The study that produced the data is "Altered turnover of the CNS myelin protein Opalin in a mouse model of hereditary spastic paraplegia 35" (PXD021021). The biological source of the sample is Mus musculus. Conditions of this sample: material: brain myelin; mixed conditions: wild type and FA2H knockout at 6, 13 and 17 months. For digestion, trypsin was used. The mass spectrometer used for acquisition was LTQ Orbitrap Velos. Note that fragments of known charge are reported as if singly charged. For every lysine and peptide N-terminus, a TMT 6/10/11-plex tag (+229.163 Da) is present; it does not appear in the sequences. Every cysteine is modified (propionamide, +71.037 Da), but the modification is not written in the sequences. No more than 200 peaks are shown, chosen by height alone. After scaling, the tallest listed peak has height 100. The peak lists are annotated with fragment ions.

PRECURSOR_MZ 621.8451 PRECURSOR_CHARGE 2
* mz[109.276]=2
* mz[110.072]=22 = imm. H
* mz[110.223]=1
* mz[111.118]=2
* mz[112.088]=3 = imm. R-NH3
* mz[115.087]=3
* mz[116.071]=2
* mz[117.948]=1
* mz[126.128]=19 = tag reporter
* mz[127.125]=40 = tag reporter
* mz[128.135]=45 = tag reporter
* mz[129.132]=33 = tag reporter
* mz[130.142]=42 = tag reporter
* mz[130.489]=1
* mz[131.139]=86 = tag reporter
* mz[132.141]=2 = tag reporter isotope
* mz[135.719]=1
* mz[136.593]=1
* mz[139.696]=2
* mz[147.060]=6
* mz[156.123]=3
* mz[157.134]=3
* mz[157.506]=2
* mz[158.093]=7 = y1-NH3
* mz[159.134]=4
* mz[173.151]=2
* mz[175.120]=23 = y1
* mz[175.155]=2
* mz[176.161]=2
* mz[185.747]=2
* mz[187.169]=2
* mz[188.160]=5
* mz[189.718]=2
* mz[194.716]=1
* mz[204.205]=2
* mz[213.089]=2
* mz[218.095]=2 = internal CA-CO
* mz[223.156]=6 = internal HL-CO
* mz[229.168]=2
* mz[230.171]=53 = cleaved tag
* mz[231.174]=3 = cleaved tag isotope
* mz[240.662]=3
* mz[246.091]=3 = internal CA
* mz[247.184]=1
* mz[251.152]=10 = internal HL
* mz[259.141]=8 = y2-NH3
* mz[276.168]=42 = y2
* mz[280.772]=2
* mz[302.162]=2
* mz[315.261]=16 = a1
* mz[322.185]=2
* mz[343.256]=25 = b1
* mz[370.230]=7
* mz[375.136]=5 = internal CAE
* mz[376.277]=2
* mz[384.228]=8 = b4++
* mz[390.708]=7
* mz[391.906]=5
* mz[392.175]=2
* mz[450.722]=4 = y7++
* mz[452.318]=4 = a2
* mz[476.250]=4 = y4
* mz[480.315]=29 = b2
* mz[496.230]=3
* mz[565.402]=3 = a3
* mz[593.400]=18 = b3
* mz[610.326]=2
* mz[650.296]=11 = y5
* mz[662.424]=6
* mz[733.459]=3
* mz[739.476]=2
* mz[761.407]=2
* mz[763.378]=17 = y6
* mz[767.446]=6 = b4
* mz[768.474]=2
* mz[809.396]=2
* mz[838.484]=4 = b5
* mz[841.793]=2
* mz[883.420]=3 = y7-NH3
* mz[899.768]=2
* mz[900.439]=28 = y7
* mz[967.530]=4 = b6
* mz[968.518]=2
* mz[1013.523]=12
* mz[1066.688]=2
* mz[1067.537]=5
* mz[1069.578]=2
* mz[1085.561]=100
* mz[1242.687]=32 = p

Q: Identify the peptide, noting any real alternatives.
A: LHLCAETR (confident)